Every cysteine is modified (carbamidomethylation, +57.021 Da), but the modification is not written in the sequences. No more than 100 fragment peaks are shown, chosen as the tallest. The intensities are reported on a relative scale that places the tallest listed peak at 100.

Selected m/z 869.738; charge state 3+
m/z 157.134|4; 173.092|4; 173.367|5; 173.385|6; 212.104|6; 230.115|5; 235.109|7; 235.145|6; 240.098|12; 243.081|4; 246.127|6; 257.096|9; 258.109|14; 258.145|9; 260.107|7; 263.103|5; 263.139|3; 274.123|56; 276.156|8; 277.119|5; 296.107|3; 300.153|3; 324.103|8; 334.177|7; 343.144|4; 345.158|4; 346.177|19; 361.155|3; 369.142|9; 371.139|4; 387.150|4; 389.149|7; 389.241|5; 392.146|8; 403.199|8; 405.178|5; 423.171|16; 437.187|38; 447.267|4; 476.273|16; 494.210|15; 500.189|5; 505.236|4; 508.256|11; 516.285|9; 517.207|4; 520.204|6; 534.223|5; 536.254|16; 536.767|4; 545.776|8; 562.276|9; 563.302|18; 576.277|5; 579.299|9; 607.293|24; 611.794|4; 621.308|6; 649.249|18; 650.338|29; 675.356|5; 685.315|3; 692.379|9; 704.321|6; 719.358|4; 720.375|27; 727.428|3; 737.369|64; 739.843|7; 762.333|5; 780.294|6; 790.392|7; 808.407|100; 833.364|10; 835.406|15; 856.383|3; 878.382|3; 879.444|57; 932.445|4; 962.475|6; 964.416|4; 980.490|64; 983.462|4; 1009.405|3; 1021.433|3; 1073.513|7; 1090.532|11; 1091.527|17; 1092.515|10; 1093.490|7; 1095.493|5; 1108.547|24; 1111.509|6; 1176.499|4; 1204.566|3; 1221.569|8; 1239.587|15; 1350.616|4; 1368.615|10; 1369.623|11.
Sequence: LCYVALDFEQEM(+15.99)QTAASSSALEK
Estimated confidence: 98%
Modifications: oxidation on M12 | Molecular formula: C111H175N27O41S2 | Bonds covered: 11 of 22 | Taxon: Acyrthosiphon pisum | Observed mass: 2606.192 Da | Order not fixed by the main ion series: L1-C2, F8-E9, M12-A20, E22-K23
Peaks accounted for:
212.104 → int. AAS-H2O
230.115 → int. AAS
246.127 → a2+
258.145 → y2-H2O+
274.123 → b2+
276.156 → y2+
300.153 → int. ALD
334.177 → int. YVA
369.142 → int. EQE-H2O
387.150 → int. EQE
389.241 → y3+
392.146 → int. DFE
405.178 → int. FEQ
423.171 → int. CYV
437.187 → b3+
494.210 → int. CYVA
520.204 → int. DFEQ
534.223 → int. FEQE
536.254 → b4+
579.299 → a5+
607.293 → b5+
692.379 → a6+
720.375 → b6+
739.843 → y14-H2O++
835.406 → b7+
1111.509 → b9+
1221.569 → b10-H2O+
1239.587 → b10+
1350.616 → b11-H2O+
1368.615 → b11+
1369.623 → b11+ isotope

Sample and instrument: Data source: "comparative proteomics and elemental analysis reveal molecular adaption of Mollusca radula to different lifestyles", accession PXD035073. The sample comes from Acyrthosiphon pisum. The protease here was trypsin. Spectra were acquired by HCD fragmentation; the instrument was LTQ Orbitrap Velos.